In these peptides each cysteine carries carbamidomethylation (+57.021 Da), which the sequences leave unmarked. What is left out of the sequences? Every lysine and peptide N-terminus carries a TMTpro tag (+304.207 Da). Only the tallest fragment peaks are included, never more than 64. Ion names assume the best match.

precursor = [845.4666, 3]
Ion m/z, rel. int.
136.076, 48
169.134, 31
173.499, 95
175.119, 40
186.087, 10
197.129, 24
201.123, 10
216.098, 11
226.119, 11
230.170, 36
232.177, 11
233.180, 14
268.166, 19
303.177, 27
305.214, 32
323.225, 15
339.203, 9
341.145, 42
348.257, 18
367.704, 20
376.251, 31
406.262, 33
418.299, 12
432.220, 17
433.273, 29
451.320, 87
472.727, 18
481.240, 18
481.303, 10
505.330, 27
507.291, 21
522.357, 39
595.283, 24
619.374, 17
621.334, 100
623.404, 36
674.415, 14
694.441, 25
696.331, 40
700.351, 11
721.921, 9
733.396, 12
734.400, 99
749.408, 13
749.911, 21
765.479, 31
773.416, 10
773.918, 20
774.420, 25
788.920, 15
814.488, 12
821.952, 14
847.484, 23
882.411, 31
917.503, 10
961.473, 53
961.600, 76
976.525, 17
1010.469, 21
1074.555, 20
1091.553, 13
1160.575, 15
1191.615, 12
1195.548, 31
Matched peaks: 621.33 -> b3+; 451.32 -> y1+; 961.60 -> y7+; 961.47 -> b6+; 341.15 -> internal-PQD; 696.33 -> internal-PQDLQN; 522.36 -> y2+; 623.40 -> y3+; 305.21 -> intact tag; 765.48 -> y5+; 376.25 -> b1+; 505.33 -> y2-NH3+; 694.44 -> y4+; 507.29 -> b2+; 1074.56 -> b7+; 268.17 -> internal-PVA; 348.26 -> a1+; 481.30 -> y7++; 339.20 -> internal-PVAA; 721.92 -> y12-H2O++
Top hit: AMNPQDLQNTGVPVAATAK - 99%
Mods: only the fixed ones | Precursor mass error: -1.6 ppm | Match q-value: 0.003 | Observed mass: 2533.378 Da

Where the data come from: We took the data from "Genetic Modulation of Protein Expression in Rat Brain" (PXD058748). Taxon: Rattus norvegicus. The digesting enzyme was trypsin. Instrument: Orbitrap Fusion, HCD.